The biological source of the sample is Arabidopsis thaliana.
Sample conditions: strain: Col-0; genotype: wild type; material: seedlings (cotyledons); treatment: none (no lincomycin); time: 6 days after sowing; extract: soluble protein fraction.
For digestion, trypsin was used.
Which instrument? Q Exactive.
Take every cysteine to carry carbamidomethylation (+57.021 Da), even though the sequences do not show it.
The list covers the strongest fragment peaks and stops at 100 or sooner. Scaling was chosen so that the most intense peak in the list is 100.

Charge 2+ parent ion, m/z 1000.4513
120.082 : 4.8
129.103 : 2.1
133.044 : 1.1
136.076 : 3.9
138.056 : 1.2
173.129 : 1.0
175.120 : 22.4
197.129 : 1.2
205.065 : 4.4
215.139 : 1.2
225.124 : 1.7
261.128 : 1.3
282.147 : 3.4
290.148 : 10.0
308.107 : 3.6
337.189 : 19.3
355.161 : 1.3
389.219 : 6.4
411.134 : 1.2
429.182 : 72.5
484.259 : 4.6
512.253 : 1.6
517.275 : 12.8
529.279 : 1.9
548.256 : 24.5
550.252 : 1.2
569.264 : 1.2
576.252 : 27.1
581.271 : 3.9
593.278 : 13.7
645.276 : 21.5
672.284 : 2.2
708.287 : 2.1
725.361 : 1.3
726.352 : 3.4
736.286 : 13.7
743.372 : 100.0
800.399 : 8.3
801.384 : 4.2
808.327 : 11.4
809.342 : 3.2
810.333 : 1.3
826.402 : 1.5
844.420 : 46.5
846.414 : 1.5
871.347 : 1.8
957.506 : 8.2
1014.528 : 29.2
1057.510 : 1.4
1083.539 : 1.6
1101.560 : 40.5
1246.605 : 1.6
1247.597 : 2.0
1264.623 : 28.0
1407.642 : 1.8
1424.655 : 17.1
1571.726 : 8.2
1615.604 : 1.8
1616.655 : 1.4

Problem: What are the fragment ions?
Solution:
175.120	y1
290.148	y2
389.219	y3
517.275	y4
743.372	y6
844.420	y7
957.506	y8
1014.528	y9
1101.560	y10
1264.623	y11
1424.655	y12
1571.726	y13
225.124	b2
282.147	b3
429.182	b4
576.252	b5
736.286	b6
725.361	y6-H2O
726.352	y6-NH3
1246.605	y11-H2O
1247.597	y11-NH3
1407.642	y12-NH3
512.253	b5-CH4SO
672.284	b6-CH4SO
197.129	a2
548.256	a5
708.287	a6
205.065	GM[Oxidation] internal
215.139	LT internal
308.107	FC internal
355.161	PEQ internal
411.134	CYS internal
569.264	PEQVD internal
120.082	imm F
133.044	imm C(cam)
136.076	imm Y

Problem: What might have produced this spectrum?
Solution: [Gln->pyro-Glu]-QIGM[Oxidation]FCYSGLTPEQVDR, probability 99%

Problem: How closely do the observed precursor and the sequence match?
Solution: Against the calculated m/z of 1000.4481, the error is +3.2 ppm.

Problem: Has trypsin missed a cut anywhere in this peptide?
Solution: The peptide contains none.

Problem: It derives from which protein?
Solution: Aspartate aminotransferase, mitochondrial (ASP1, P46643), residues 375 to 391 (other genes whose proteins hold it: 3).